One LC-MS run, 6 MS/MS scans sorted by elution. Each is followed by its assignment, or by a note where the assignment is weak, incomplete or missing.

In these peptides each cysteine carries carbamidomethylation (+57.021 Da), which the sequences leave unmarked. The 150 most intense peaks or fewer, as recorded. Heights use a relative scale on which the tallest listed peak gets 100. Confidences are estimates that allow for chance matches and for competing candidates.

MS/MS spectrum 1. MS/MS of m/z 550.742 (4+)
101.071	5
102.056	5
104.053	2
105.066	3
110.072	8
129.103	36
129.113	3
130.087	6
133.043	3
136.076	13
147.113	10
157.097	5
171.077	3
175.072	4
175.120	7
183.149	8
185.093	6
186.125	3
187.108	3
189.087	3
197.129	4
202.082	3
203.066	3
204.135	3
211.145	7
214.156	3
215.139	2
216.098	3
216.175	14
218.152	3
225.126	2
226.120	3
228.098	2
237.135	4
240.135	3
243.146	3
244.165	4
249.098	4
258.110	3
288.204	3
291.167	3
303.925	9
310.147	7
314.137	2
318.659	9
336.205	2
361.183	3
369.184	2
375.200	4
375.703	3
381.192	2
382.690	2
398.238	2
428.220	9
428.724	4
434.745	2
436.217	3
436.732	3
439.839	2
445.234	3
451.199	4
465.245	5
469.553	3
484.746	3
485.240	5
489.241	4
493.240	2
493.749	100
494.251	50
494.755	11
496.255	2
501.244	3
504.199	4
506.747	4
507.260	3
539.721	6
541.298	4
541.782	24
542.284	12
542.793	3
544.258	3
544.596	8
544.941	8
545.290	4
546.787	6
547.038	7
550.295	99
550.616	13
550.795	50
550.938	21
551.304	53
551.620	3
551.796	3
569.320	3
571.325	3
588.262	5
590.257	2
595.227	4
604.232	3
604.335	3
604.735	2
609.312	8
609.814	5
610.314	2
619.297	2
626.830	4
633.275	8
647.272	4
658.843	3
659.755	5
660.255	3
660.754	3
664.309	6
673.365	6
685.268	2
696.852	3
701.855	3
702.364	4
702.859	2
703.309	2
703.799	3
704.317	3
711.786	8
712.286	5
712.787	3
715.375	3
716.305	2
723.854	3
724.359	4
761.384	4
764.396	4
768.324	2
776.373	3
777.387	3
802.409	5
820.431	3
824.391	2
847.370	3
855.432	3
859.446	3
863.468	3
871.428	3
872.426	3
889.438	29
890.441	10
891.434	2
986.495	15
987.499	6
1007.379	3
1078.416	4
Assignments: 129.103: y1-H2O, 136.076: imm Y, 147.113: y1, 110.072: imm H, 711.786: y12++, 664.309: b6, 539.721: y9++, 130.087: y1-NH3, 712.286: y12++ isotope, 101.071: imm Q, 659.755: y11-NH3++, 102.056: imm E, 588.262: y5, 451.199: y4, 1078.416: y9, 595.227: y10-H2O++, 647.272: b6-NH3, 504.199: y8++, 204.135: y2, 660.255: y11-NH3++ isotope, 777.387: b7, 604.232: y10++, 660.754: y11-NH3++ 2nd isotope, 187.108: y2-NH3, 186.125: y2-H2O, 1007.379: y8, 133.043: imm C(cam), 712.787: y12++ 2nd isotope, 291.167: y3, 501.244: b5, 847.370: y7, 716.305: y6, 104.053: imm M, 604.735: y10++ isotope, 768.324: y13++
First choice: GNKNSYLSQEACMQHCSGK at M+1
Match confidence: 99%
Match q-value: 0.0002
Protein match: Kunitz-type protease inhibitor 2 (Spint2, Q9WU03)
Order not fixed by the main ion series: G1-S5, S8-Q9

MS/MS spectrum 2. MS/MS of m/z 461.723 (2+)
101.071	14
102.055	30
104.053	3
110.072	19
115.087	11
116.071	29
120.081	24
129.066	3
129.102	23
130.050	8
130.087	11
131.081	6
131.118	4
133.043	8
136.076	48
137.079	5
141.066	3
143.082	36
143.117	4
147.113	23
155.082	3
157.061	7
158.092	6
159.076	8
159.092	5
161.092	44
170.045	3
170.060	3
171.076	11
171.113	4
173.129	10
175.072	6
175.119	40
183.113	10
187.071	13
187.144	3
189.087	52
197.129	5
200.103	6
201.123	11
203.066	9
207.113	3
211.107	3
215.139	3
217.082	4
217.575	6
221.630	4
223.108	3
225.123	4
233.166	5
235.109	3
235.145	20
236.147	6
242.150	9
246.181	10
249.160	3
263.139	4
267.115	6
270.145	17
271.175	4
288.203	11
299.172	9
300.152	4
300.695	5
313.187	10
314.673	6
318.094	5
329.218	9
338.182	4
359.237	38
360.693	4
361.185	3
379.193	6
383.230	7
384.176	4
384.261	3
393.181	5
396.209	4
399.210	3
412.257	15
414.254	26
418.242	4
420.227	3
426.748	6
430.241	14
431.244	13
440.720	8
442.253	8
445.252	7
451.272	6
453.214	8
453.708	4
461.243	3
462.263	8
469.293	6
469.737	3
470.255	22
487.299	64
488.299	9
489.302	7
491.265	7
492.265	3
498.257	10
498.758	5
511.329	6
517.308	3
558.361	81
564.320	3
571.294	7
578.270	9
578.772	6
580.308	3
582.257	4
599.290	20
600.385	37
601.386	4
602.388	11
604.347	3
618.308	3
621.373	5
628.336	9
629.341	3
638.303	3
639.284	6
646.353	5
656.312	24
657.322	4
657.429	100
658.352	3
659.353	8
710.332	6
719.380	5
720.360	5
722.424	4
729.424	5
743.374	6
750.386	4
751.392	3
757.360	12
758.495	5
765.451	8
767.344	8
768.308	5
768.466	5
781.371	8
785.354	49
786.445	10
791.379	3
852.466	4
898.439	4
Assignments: 147.113: y1, 129.102: y1-H2O, 130.087: y1-NH3, 203.066: b2, 133.043: imm C(cam), 491.265: y4, 175.072: a2, 318.094: b3, 719.380: y6, 604.347: y5, 492.265: y4 isotope, 420.227: y3
First choice: SDDLACLK at M+1
Match confidence: 25%
Alternatives: another sequence or form, 75%

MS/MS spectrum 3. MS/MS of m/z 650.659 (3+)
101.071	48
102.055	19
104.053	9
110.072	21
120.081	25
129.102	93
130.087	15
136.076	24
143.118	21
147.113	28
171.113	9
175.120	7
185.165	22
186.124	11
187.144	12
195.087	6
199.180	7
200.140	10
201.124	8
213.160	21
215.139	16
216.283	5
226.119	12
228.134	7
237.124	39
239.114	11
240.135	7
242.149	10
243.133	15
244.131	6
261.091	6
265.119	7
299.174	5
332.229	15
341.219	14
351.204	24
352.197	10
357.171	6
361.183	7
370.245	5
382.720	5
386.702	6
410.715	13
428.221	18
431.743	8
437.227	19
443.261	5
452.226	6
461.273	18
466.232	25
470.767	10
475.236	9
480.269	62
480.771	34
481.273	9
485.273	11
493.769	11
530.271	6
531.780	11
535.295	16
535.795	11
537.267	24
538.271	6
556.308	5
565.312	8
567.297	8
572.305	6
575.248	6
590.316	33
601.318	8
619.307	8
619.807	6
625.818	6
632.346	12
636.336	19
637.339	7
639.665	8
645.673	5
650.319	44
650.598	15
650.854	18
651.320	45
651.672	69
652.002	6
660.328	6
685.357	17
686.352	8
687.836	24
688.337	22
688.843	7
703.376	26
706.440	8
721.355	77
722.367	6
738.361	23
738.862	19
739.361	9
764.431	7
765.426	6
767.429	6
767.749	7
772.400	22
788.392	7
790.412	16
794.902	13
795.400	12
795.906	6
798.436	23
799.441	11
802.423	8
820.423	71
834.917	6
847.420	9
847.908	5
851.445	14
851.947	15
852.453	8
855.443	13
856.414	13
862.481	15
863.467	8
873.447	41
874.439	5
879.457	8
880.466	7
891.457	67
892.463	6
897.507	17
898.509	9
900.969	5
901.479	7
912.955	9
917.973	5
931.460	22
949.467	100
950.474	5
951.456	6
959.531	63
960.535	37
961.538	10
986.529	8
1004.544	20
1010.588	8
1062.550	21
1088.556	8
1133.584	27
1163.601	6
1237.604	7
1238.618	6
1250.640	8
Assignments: 949.467: y8, 820.423: y7, 101.071: imm Q, 650.319: prec+++, 466.232: y8-H2O++, 120.081: imm F, 136.076: imm Y, 931.460: y8-H2O, 1062.550: y9, 102.055: imm E, 410.715: y7++, 531.780: y9++, 475.236: y8++, 104.053: imm M, 802.423: y7-H2O, 201.124: b2, 1250.640: y11, 175.120: y1, 1163.601: y10, 625.818: y11++, 950.474: y8 isotope
First choice: ISFGYMSTLEDAQAFLR at M+1
Match confidence: 50%
Alternatives: another sequence or form, 50%

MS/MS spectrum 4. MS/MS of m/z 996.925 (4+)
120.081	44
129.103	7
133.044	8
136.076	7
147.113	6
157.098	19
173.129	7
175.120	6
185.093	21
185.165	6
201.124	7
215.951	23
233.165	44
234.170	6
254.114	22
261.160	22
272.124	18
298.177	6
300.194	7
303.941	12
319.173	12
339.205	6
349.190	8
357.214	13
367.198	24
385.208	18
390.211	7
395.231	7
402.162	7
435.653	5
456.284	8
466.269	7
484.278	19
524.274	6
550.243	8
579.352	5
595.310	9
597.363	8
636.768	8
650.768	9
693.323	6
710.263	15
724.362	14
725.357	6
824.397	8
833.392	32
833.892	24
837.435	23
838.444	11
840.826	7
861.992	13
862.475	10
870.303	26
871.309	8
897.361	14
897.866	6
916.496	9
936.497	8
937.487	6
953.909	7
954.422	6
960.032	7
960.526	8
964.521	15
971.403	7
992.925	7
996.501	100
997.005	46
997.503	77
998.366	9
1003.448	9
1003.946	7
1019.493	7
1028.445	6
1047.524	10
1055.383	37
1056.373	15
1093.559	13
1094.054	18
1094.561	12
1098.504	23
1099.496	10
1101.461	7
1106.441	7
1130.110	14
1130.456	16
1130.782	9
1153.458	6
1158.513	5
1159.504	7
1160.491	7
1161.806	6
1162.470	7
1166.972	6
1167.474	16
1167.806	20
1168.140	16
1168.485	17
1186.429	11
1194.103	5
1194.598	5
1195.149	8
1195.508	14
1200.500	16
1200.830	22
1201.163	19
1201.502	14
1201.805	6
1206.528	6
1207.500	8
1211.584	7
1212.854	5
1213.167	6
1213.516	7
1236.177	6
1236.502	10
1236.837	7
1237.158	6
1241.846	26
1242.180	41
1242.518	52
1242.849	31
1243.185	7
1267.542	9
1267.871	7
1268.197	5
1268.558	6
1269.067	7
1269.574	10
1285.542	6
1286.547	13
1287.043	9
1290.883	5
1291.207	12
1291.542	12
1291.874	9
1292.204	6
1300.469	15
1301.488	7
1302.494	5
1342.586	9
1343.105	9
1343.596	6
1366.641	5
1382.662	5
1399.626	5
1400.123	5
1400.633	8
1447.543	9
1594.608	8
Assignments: 120.081: imm F, 1055.383: y9, 870.303: y7, 367.198: b4-H2O, 254.114: b3-H2O, 1200.830: y31+++ isotope, 185.093: b2, 1167.806: y30+++ isotope, 1201.163: y31+++ 2nd isotope, 157.098: a2, 484.278: b5, 272.124: b3, 385.208: b4, 1167.474: y30+++, 1168.140: y30+++ 2nd isotope, 1200.500: y31+++, 1300.469: y11, 710.263: y6, 1201.502: y31+++ 3rd isotope, 357.214: a4, 319.173: y3, 1186.429: y10, 1447.543: y12, 1400.633: b25++ 2nd isotope, 456.284: a5, 871.309: y7 isotope, 133.044: imm C(cam), 1594.608: y13, 597.363: b6, 550.243: y5, 466.269: b5-H2O, 390.211: y4, 300.194: internal-SIV, 1211.584: b12-H2O, 175.120: y1, 1166.972: y19++, 298.177: internal-PSI, 1399.626: b25++, 1366.641: b13, 1400.123: b25++ isotope, 435.653: y7++, 579.352: b6-H2O
First choice: SPSIVLADADMEHAVDQCHEALFFNMGQCCCAGSR at M+1
Match confidence: 30%
Alternatives: SPSIVLADADMEHAVDQ(deam)CHEALFFNMGQCCCAGSR, 5%; another sequence or form, 65%

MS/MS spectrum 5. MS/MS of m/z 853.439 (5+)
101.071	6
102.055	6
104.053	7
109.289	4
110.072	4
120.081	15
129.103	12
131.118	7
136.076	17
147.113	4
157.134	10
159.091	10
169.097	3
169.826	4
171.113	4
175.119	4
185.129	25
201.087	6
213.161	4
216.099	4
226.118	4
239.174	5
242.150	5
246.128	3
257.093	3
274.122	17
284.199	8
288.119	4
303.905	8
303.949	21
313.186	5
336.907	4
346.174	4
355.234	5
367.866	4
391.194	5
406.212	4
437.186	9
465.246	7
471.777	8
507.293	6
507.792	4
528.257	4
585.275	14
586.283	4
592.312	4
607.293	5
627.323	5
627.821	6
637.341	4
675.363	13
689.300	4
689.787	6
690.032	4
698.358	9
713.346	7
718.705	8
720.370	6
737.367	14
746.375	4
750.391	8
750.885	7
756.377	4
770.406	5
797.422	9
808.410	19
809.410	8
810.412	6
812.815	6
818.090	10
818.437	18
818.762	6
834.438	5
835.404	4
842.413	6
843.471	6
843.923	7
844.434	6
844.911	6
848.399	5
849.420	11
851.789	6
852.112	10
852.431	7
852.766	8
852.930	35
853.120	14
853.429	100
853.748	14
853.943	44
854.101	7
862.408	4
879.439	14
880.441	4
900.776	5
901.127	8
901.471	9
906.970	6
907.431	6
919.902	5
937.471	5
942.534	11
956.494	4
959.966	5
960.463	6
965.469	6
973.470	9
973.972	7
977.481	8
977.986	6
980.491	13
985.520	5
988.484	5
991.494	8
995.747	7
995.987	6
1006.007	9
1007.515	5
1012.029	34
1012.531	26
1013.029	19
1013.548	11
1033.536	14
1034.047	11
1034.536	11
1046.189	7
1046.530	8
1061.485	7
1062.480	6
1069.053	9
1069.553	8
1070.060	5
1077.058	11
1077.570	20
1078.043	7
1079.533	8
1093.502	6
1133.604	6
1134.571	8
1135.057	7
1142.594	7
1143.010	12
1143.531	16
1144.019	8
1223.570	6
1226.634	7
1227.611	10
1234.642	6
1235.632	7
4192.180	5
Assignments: 185.129: b2, 136.076: imm Y, 120.081: imm F, 585.275: y5, 737.367: b14-NH3++, 1033.536: y19++, 1077.058: y20++, 849.420: prec-H2O^5, 1034.047: y19++ isotope, 818.090: y23+++, 159.091: imm W, 157.134: a2, 797.422: y7, 973.470: b9-H2O, 698.358: y6, 284.199: b3, 104.053: imm M, 1226.634: y23++, 627.821: y11++, 851.789: y24+++, 102.055: imm E, 101.071: imm Q, 1133.604: y21++, 834.438: y15++, 355.234: b4, 770.406: y14++, 242.150: internal-AVA, 391.194: y3, 313.186: internal-AVAA, 528.257: y4, 956.494: y17++, 586.283: y5 isotope, 110.072: imm H, 592.312: y10++, 288.119: internal-TGE, 175.119: y1
First choice: IAVAAQNCYKVTNGAFTGEISPGMIKDLGATWVVLGHSER at M+2
Match confidence: 40%
Alternatives: IAVAAQNCYKVTN(deam)GAFTGEISPGMIKDLGATWVVLGHSER at M+1, 35%; IAVAAQN(deam)CYKVTNGAFTGEISPGMIKDLGATWVVLGHSER at M+1, 10%; another sequence or form, 15%
Protein match: Triosephosphate isomerase (Tpi1, P17751)

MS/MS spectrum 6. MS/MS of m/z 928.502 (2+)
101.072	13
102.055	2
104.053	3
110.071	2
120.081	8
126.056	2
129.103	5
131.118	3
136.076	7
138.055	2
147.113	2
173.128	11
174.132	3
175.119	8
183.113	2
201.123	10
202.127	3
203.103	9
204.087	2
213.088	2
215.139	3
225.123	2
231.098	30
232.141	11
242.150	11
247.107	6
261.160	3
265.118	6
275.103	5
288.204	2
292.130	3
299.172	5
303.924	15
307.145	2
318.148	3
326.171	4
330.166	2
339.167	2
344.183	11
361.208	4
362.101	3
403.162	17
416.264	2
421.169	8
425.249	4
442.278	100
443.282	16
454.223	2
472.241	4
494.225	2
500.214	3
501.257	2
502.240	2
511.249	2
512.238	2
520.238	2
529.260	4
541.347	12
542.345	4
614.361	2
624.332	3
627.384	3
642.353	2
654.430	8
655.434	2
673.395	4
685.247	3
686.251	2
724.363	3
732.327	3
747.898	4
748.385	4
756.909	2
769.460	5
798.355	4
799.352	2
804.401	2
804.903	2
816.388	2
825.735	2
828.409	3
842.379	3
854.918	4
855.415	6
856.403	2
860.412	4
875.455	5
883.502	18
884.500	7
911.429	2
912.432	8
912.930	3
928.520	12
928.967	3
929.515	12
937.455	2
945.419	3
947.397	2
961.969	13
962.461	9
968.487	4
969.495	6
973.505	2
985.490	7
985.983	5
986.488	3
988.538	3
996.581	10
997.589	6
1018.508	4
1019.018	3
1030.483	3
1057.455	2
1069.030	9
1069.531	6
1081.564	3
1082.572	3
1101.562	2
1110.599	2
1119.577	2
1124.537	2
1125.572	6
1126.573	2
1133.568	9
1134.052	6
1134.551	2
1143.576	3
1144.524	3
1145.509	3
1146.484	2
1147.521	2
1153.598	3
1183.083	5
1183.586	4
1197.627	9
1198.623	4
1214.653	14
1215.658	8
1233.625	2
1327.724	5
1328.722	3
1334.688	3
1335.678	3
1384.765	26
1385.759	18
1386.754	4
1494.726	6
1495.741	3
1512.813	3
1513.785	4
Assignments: 442.278: y4, 231.098: b2, 1384.765: y12, 883.502: y8, 1385.759: y12 isotope, 443.282: y4 isotope, 1214.653: y10, 101.072: imm Q, 541.347: y5, 232.141: y2, 242.150: internal-LQ, 344.183: b3, 996.581: y9, 1197.627: y10-NH3, 203.103: a2, 175.119: y1, 654.430: y6, 1215.658: y10 isotope, 884.500: y8 isotope, 997.589: y9 isotope, 769.460: y7, 1327.724: y11, 299.172: internal-LQG, 472.241: b4, 326.171: b3-H2O, 1386.754: y12 2nd isotope, 747.898: y13-H2O++, 425.249: y4-NH3, 529.260: b5, 860.412: b7, 1198.623: y10-NH3 isotope, 542.345: y5 isotope, 1512.813: y13, 624.332: b6-H2O, 1328.722: y11 isotope, 512.238: b5-NH3, 511.249: b5-H2O, 102.055: imm E, 213.088: b2-H2O, 642.353: b6, 973.505: b8, 454.223: b4-H2O, 756.909: y13++, 655.434: y6 isotope
First choice: TELQGLW(diox)INDIVPIGR
Match confidence: 90%
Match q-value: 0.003
Protein match: Gasdermin-C2 (Gsdmc2, Q2KHK6)
Order not fixed by the main ion series: T1-E2, P13-I14

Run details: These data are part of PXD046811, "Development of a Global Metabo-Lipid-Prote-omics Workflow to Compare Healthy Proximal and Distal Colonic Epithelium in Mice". Source organism: Mus musculus. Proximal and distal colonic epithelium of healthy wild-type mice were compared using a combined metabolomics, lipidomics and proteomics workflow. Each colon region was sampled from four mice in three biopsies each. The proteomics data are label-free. MTBE/MeOH/NH4Cl extraction; protein pellet lysed in urea, reduced, alkylated, trypsin digested, C18 desalted; nanoLC Q Exactive HF-X, DDA, positive mode. The digestion used trypsin. Setup: Q Exactive HF-X, HCD.